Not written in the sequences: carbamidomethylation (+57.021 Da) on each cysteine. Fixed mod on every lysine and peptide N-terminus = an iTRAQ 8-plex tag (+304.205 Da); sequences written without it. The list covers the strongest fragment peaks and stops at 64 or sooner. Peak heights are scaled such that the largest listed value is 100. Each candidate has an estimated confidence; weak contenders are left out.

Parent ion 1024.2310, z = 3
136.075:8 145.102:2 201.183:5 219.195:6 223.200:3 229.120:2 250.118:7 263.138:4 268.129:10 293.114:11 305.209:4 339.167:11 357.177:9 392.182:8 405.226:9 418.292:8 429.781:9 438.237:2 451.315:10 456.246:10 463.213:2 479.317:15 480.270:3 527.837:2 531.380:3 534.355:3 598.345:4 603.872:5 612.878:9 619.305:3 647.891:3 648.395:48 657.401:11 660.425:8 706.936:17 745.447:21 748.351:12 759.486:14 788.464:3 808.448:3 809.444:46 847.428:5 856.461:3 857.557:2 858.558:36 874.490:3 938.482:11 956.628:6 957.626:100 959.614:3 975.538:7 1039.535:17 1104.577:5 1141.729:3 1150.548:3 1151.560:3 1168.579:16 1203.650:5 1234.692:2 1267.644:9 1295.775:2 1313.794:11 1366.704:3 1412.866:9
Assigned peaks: 451.315 [y1+ +K]; 598.345 [y2+ +M[+15.9949]]; 809.444 [y4+ +PN]; 405.226 [y4++]; 938.482 [y5+ +E]; 1039.535 [y6+ +T]; 1168.579 [y7+ +E]; 1267.644 [y8+ +V]; 1366.704 [y9+ +V]; 418.292 [b1+ +I]; 531.380 [b2+ +I]; 660.425 [b3+ +E]; 759.486 [b4+ +V]; 858.558 [b5+ +V]; 957.626 [b6+ +V]; 1313.794 [b10+]; 1412.866 [b11+ +V]; 534.355 [y2-CH4SO+]; 648.395 [y3-CH4SO+]; 745.447 [y4-CH4SO+]; 874.490 [y5-CH4SO+]; 975.538 [y6-CH4SO+]; 1104.577 [y7-CH4SO+]; 1151.560 [y7-NH3+]; 1203.650 [y8-CH4SO+]; 1295.775 [b10-H2O+]; 263.138 [internal VY]; 293.114 [internal YE]; 357.177 [internal PSTA]; 392.182 [internal VYE]; 456.246 [internal PSTAV]; 463.213 [internal AVYE]; 619.305 [internal PSTAVY]; 136.075 [imm(Y)]; 305.209 [whole tag]
Ranking:
- IIEVVVPSTAVYEVVETEPNM[+15.9949]K: 0.99
Precursor error: -1.9 ppm
Explained intensity: 74%
Bonds covered: 16 of 21
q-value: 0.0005
Protein match: Elongation factor P (PTTT1_LOCUS33226, A0A8J9TGI2)
Species: Phaeodactylum tricornutum
Precursor neutral mass: 3069.671 Da
Order not fixed by the main ion series: P7-A10, Y12-E13, P19-N20

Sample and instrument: Taxonomy: Phaeodactylum tricornutum. The enzyme used for digestion was trypsin. Measurements were performed with LTQ Orbitrap Velos as the instrument.